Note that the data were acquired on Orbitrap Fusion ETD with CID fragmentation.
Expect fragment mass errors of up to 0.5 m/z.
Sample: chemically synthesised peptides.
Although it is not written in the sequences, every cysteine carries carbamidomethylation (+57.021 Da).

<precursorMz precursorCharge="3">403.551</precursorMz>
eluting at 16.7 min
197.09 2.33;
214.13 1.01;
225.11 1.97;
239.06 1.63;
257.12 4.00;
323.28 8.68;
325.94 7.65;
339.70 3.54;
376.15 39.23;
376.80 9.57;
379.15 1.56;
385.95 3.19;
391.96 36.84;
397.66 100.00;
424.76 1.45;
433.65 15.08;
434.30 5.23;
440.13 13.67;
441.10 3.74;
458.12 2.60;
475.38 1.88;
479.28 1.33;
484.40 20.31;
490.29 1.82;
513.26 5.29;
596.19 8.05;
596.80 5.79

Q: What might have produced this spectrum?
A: QLTDTHPIQR, 99%

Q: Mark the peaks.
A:
  376.15 y6(2+)
  484.40 y8(2+)
  433.65 y7(2+)
  440.13 b4-H2O
  323.28 y8(3+)
  325.94 y5(2+)
  513.26 y4
  257.12 y4(2+)
  339.70 b6-H2O(2+)
  458.12 b4